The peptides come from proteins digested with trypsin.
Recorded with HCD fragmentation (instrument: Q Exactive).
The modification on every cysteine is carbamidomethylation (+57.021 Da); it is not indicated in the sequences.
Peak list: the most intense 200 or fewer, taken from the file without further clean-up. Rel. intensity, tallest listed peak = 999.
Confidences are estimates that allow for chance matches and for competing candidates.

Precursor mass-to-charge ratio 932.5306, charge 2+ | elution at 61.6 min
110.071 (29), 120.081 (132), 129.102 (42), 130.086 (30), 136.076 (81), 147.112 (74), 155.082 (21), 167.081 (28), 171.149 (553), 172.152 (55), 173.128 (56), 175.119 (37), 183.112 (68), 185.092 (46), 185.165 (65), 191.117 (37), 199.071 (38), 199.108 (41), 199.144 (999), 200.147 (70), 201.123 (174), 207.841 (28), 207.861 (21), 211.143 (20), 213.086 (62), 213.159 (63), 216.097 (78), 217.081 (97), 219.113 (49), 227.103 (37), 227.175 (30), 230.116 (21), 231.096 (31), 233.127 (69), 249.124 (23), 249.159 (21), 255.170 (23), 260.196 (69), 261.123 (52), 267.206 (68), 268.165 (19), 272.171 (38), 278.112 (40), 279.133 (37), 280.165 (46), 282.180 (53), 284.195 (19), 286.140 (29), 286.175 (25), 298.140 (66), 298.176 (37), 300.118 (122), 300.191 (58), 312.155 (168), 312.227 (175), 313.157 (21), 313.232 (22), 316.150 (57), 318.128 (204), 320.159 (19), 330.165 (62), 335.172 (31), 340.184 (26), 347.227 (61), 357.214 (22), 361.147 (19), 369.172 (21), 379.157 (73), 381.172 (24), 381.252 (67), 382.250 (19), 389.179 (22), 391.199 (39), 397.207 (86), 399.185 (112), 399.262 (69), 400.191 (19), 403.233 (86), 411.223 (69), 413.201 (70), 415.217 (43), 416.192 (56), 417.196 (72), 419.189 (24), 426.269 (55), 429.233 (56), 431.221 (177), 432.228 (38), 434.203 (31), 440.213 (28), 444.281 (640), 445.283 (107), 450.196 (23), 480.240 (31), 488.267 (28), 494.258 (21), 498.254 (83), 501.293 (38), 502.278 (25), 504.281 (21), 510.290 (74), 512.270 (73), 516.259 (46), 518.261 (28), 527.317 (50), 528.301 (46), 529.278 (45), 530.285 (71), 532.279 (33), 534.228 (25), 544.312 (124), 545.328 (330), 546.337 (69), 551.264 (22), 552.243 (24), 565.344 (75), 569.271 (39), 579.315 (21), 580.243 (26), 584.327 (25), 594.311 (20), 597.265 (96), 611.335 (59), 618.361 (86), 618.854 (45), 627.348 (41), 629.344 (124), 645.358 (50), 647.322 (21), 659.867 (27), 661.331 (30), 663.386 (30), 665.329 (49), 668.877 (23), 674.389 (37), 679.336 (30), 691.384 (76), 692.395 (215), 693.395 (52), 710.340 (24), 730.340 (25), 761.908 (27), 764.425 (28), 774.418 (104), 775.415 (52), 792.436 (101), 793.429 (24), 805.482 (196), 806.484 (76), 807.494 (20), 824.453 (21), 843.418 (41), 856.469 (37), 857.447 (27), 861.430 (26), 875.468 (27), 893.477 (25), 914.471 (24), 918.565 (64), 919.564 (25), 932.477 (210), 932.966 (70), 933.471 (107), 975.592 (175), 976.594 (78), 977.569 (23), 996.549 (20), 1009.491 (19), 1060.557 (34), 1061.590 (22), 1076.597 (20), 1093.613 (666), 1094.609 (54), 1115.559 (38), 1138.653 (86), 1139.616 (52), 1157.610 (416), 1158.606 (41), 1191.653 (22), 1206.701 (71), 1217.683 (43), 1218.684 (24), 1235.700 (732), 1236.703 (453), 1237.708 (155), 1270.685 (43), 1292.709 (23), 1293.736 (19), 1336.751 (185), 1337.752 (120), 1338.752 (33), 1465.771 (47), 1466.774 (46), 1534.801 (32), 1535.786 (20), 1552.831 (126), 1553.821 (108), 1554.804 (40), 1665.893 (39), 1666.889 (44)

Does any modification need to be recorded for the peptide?
Modifications to report: none.

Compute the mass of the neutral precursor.
1863.047 Da, where the mass equals 2 times (m/z − 1.00728).

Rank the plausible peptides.
1) VVISETPYGLLFTPSLK 99%

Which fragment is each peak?
b2 (199.144); y11 (1235.700); y4 (444.281); a2 (171.149); y11 M+1 (1236.703); y5 (545.328); y6 (692.395); int SET (318.128); y7 (805.482); y12 (1336.751); y9 (975.592); b3 (312.227); int IS (201.123); int ISE-H2O (312.155); y11 M+2 (1237.708); Imm-F (120.081); y14 (1552.831); int PYGLL (544.312); b6 (629.344); int SET-H2O (300.118); y12 M+1 (1337.752); y14 M+1 (1553.821); y4 M+1 (445.283); int SE (217.081); y11 2+ (618.361); y10 (1138.653); Imm-Y (136.076); y9 M+1 (976.594); int PYGLLF (691.384); y7 M+1 (806.484); y1 (147.112); b5-H2O (510.290); b2 M+1 (200.147); y2 (260.196); y5 M+1 (546.337); int PY-CO (233.127); b4 (399.262); int IS-H2O (183.112); b4-H2O (381.252); int VI-CO (185.165); y8 (918.565); int VI (213.159); int ET-H2O (213.086); int ISE (330.165); y3 (347.227); b6-H2O (611.335); int VIS (300.191); int IS-CO (173.128); int VISE (429.233); a2 M+1 (172.152); y4-H2O (426.269); int VIS-H2O (282.180); y6 M+1 (693.395); int PY (261.123); y5-H2O (527.317); int PSL-H2O (280.165); int PS (185.092); b5 (528.301); y15 M+1 (1666.889); y11-H2O (1217.683); y1-H2O (129.102); int TP (199.108); y15 (1665.893); int SE-H2O (199.071); int PSL (298.176); y6-H2O (674.389); y12 M+2 (1338.752); y14-H2O (1534.801); int ET (231.096); y1-NH3 (130.086); int LL (227.175); int TPS (286.140); int PS-H2O (167.081); y12-H2O 2+ (659.867); y8 M+1 (919.564); int TPYG (419.189); y11-H2O M+1 (1218.684); int FT (249.124); y12 2+ (668.877); b3 M+1 (313.232); y15-H2O 2+ (824.453); int ISE-H2O M+1 (313.157); y7 M+2 (807.494); y14-NH3 (1535.786); int GLL (284.195)